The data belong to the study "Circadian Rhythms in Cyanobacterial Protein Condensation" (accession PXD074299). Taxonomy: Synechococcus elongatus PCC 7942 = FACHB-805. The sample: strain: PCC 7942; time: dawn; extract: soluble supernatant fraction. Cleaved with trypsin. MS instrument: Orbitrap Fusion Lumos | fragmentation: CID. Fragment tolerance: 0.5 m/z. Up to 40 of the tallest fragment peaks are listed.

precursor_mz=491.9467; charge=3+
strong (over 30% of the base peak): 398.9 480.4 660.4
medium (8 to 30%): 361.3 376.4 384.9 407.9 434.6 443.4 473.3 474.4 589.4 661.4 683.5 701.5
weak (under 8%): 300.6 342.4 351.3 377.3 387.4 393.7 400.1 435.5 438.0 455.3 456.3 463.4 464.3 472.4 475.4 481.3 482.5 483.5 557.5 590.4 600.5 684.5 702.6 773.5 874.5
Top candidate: (+229.16)-ELQTIADLWR
Estimated probability: 0.99
Molecular formula: C64[13C]4H109N16[15N]O19
Theoretical neutral mass: 1472.8190 Da
Mass error: -0.5 ppm
Explained intensity: 60%
Bonds covered: 7 of 9
Annotated peaks:
660.4 → y5
398.9 → b5-H2O 2+
407.9 → b5 2+
443.4 → b6 2+
589.4 → y4
474.4 → y3
661.4 → y5 13C
701.5 → b4
434.6 → b6-H2O 2+
361.3 → y2
683.5 → b4-H2O
557.5 → b8 2+
387.4 → y6 2+
438.0 → y7 2+
590.4 → y4 13C
600.5 → b3
475.4 → y3 13C
472.4 → b2
773.5 → y6
874.5 → y7
702.6 → b4 13C